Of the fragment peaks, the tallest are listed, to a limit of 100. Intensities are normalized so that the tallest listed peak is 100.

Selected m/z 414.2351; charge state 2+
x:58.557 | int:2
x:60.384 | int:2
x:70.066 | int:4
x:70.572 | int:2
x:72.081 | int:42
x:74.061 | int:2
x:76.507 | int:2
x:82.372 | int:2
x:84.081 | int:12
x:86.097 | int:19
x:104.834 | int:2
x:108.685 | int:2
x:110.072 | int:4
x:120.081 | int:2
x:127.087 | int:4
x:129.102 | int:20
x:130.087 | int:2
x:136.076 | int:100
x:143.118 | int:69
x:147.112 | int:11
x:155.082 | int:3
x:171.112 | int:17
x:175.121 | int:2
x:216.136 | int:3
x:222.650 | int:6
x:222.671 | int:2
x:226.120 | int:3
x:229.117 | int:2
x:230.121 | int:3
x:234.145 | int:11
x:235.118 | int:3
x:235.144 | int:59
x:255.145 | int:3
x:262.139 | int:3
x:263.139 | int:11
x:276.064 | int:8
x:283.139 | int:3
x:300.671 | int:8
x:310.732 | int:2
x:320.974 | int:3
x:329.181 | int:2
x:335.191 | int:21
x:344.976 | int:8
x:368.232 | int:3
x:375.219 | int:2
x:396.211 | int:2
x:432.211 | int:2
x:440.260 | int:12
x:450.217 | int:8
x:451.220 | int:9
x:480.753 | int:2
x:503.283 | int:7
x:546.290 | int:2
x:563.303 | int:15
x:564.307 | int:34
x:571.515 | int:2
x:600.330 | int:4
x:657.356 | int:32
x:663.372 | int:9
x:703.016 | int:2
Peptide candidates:
1) AVGPGALDK: 99%
Calculated mass: 826.4549 Da | Mass error: +0.9 ppm | Backbone bonds with an ion: 6 of 8 | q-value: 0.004 | Taxon: Verticillium dahliae | Neutral mass: 826.456 Da | Peptide ends: one end was not made by the enzyme
Ion assignments: 143.118 = a2, 72.081 = imm. V, 657.356 = y7, 129.102 = y1-H2O, 86.097 = imm. L/I, 171.112 = b2, 84.081 = imm. K-NH3, 147.112 = y1, 300.671 = y6 2+, 503.283 = y5, 70.066 = imm. P, 600.330 = y6, 283.139 = internal-GPGA, 226.120 = internal-PGA, 262.139 = y2, 375.219 = y3, 329.181 = y7 2+, 130.087 = y1-NH3

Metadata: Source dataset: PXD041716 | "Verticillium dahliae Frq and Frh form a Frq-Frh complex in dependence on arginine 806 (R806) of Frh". This one is from Verticillium dahliae JR2. Sample conditions: strain: JR2; material: mycelium; medium: simulated xylem medium; time: 2 days; extract: GFP pull-down eluate. Peptides were generated by digestion with trypsin. The data come from Q Exactive HF. Fragment peaks have been charge-reduced to 1+ wherever their charge could be determined.